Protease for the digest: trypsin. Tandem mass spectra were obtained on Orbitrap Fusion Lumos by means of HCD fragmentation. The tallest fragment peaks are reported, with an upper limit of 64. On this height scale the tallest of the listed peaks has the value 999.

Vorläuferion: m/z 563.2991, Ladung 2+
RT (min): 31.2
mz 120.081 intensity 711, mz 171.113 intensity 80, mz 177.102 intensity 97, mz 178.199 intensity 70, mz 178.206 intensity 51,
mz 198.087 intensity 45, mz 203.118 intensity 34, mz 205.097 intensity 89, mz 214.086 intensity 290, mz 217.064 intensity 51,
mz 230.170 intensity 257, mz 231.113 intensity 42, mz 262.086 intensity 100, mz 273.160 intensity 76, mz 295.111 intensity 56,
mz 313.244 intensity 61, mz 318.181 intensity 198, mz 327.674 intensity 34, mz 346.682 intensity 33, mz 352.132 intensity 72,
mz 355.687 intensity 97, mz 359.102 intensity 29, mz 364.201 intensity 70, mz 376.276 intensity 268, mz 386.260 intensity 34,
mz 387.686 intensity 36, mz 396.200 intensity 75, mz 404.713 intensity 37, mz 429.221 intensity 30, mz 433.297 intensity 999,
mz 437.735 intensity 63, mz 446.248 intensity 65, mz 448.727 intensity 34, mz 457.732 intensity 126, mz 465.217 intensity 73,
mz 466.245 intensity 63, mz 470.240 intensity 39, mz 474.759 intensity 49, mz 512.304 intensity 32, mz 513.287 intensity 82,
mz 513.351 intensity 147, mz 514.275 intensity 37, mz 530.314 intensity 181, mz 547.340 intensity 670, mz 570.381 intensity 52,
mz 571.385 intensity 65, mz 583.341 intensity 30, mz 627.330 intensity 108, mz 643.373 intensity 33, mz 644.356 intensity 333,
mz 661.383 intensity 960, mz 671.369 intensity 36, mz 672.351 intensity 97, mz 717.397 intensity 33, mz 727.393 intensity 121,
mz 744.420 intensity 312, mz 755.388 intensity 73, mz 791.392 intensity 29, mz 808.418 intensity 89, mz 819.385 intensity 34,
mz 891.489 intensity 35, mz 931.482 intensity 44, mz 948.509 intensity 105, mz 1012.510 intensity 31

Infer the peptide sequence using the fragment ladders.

For precursor m/z 563.2991 and charge 2+: neutral mass 1124.584 Da.

The y-ion series, read from the C-terminus, with a start of 19.018 (water plus a proton):
y1 376.276: +357.258 = K(+229.16)
y2 433.297: +57.021 = G
y3 547.340: +114.043 = N
y4 661.383: +114.043 = N
y5 808.418: +147.035 = M(+15.99)
y7 1012.510: +204.092 = perhaps F + G (order unknown)
Gap between the last y ion and the whole peptide (MH+): 113.08 = L/I

b ladder from the N-terminus, baseline proton = 1.007:
b2 171.113: +170.106 = perhaps A + V, or G + L/I (order unknown)
b3 318.181: +147.068 = F
b4 465.217: +147.036 = M(+15.99)

b 171.113 plus y 1012.510 differs from the neutral mass plus two protons by 57.02 = G

Sequence matched: IGFM[Oxidation]NNGK[TMT6plex] (theoretical mass 1124.585 Da). Caveat: nothing in these steps tells L from I.

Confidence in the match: 99%
Annotation: {"y2": 433.297, "y4": 661.383, "imm(F)": 120.081, "y3": 547.340, "y4-NH3": 644.356, "y5-CH4SO": 744.420, "y1": 376.276, "cleaved tag": 230.170, "b3": 318.181, "y3-NH3": 530.314, "y7-CH4SO": 948.509, "int. M[Oxidation]N": 262.086, "int. GF-CO": 177.102, "int. GF": 205.097, "y5": 808.418, "b2": 171.113, "y5-NH3²⁺": 396.200, "b4": 465.217, "int. GFM[Oxidation]": 352.132, "int. FM[Oxidation]": 295.111, "y5²⁺": 404.713, "y6-CH4SO": 891.489, "y4-H2O": 643.373, "y7": 1012.510, "y5-NH3": 791.392}